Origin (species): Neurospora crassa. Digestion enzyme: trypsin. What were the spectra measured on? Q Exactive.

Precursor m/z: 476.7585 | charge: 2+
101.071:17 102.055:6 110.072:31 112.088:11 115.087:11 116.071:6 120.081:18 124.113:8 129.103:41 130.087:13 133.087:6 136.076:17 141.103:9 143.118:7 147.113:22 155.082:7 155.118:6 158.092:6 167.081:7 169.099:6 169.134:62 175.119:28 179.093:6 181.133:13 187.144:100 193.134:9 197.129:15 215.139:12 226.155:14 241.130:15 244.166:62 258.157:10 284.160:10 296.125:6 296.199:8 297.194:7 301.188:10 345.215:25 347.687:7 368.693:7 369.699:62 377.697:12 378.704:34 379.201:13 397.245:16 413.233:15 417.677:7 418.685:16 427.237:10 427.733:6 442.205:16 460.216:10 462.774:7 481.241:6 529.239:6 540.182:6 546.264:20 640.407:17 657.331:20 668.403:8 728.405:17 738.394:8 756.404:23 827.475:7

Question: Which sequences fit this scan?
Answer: TLS[+79.9663]LITPK
Reliability: firm

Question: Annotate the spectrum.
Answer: 129.10: y1-H2O, 130.09: y1-NH3, 147.11: y1, 187.14: a2, 197.13: b2-H2O, 215.14: b2, 226.16: y2-H2O, 244.17: y2, 284.16: b3-H3PO4, 345.22: y3, 369.70: y6++, 397.25: b4-H3PO4, 640.41: y6-H3PO4, 738.39: y6

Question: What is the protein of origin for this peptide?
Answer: Mucin (NCU02664, V5IQV2), residues 610 to 617.

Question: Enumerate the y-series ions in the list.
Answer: y1, y2, y3 and y6.